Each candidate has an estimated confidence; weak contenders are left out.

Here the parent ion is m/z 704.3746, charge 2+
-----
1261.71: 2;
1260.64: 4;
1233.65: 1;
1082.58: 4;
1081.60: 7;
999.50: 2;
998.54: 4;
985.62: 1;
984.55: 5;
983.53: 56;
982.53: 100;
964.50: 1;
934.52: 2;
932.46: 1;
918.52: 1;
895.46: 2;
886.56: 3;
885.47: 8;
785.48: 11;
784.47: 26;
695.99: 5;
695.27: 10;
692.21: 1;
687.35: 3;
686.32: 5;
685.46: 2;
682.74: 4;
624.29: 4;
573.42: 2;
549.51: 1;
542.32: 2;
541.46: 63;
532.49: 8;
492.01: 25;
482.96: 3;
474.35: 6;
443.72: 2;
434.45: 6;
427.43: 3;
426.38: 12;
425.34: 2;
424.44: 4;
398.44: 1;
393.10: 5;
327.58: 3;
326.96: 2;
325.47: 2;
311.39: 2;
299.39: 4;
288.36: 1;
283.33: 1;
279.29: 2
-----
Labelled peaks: -
Proposed peptide: no reliable match
Neutral mass: 1406.735 Da

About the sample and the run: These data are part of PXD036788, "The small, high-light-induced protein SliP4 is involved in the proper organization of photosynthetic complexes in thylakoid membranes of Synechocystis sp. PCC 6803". Source organism: Synechocystis sp. PCC 6803. The protease used was trypsin. Run on LTQ Orbitrap Velos. Expect fragment mass errors of up to 0.5 m/z.